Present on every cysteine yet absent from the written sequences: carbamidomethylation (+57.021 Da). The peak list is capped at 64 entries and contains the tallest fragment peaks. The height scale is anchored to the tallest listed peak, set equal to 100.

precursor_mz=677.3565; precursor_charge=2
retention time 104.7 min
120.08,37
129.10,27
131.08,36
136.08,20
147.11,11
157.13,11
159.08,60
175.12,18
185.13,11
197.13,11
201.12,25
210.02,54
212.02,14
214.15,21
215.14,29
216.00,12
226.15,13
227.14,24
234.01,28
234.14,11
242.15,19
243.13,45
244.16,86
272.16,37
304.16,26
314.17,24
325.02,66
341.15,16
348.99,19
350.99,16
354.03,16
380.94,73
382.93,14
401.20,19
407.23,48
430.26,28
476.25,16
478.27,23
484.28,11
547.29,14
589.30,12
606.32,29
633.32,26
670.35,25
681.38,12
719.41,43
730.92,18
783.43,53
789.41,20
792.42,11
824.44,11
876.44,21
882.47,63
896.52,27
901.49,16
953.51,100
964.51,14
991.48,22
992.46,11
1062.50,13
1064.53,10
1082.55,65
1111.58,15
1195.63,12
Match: SALEAYLQAYPK
Estimated confidence: 99%
PTMs: none; Calculated mass: 1352.6976 Da; Mass error: +0.6 ppm; Explained intensity: 54%; Backbone bonds with an ion: 10 of 11; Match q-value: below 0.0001; Protein's organism: Pseudomonas aeruginosa; Neutral mass: 1352.698 Da; Stretches of unproven order: S1-A2
Peak assignments:
* 147.11 = y1 +K
* 244.16 = y2 +P
* 407.23 = y3 +Y
* 478.27 = y4 +A
* 606.32 = y5 +Q
* 719.41 = y6 +L
* 882.47 = y7 +Y
* 953.51 = y8 +A
* 1082.55 = y9 +E
* 1195.63 = y10 +L
* 159.08 = b2 +SA
* 272.16 = b3 +L
* 401.20 = b4 +E
* 876.44 = b8
* 129.10 = y1-H2O
* 226.15 = y2-H2O
* 227.14 = y2-NH3
* 589.30 = y5-NH3
* 1064.53 = y9-H2O
* 131.08 = a2
* 157.13 = internal AL-CO
* 185.13 = internal AL
* 214.15 = internal LQ-CO
* 215.14 = internal LE-CO
* 242.15 = internal LQ
* 243.13 = internal LE
* 314.17 = internal ALE
* 476.25 = internal AYLQ
* 136.08 = Imm-Y
Likely co-fragmented peptide: RPVTTDLLAADSGVTLDER, charge 3, m/z 677.02; its peaks: y1 175.12, y2 304.16, y5 633.32, b6 670.35, b7 783.43, y7 789.41, b8 896.52, y10 1062.50

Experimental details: Species sampled: Pseudomonas aeruginosa PAO1. The sample: strain: PAO1; material: cell lysate; medium: iron-starvation medium. enzyme=trypsin. For these measurements the instrument was Q Exactive.